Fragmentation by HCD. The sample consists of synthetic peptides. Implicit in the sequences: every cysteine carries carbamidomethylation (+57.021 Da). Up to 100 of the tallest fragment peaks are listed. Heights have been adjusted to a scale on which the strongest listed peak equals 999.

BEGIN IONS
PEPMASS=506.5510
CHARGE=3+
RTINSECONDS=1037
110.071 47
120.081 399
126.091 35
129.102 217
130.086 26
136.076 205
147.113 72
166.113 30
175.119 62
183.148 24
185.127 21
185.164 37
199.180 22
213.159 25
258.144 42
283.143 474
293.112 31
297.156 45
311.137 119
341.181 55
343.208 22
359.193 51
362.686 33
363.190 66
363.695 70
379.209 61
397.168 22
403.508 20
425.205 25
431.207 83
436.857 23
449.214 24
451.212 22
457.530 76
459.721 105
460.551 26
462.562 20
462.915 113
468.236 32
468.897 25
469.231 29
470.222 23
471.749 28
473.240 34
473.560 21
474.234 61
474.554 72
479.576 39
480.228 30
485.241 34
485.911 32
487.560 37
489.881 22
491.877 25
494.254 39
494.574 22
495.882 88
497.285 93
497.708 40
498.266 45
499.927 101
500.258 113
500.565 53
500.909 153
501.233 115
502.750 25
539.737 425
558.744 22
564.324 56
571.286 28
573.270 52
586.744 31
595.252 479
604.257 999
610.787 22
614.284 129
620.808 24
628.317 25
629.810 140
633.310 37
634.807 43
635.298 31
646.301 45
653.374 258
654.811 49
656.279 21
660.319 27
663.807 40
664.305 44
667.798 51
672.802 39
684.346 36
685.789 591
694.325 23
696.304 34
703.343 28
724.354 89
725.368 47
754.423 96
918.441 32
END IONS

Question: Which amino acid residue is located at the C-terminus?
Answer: R (arginine).

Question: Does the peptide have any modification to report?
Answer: No.

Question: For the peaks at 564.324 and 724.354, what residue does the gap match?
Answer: That is a gap of 160.030, so it matches cysteine (C) with carbamidomethylation (residue mass 160.031).

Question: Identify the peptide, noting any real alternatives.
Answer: FYECGHCGKGFR, probability 0.99

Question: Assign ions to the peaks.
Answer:
  110.071 Imm-H
  120.081 Imm-F
  136.076 Imm-Y
  175.119 y1
  283.143 a2
  293.112 internal YE
  311.137 b2
  379.209 y3
  431.207 y7++
  451.212 y8-NH3++
  457.530 y11+++
  459.721 y8++
  539.737 y9++
  564.324 y5
  595.252 y10-H2O++
  604.257 y10++
  685.789 y11++
  724.354 y6
  918.441 y8